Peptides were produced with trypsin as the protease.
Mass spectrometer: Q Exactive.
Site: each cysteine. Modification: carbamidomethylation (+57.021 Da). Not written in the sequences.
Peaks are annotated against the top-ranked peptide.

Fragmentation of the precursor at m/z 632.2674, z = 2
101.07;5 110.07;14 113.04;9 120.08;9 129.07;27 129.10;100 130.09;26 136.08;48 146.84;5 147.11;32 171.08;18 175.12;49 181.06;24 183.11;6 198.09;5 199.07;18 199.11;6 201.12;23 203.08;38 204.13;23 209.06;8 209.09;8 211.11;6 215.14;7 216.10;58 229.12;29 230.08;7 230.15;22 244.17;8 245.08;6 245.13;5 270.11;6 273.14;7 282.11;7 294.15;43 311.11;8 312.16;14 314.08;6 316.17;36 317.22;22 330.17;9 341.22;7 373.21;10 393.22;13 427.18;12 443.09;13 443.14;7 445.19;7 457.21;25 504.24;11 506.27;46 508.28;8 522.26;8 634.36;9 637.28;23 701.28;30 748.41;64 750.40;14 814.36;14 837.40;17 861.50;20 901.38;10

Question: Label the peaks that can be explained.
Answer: 129.10 (y1-H2O); 130.09 (y1-NH3); 136.08 (Y immonium); 147.11 (y1); 198.09 (b2-H2O); 199.07 (b2-NH3); 216.10 (b2); 230.15 (y2-CH4SO); 294.15 (y2); 393.22 (y3-CH4SO); 457.21 (y3); 637.28 (y5-CH4SO); 701.28 (y5); 814.36 (y6); 837.40 (y7-CH4SO); 901.38 (y7)

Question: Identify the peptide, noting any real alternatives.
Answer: TNM(ox)SLDEYM(ox)K
Posterior probability: 0.99

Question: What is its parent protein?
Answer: PpiC domain-containing protein (HMPREF9195_00652, A0AA87NS34, Treponema medium), residues 122 to 131.

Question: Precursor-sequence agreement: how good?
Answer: A theoretical m/z of 632.2652 puts the error at +3.4 ppm.

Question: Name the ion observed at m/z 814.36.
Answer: That peak, m/z 814.36, is y6: the last 6 residues (LDEYMK), charge 1+.

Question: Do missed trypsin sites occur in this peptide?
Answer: Missed cleavages: none.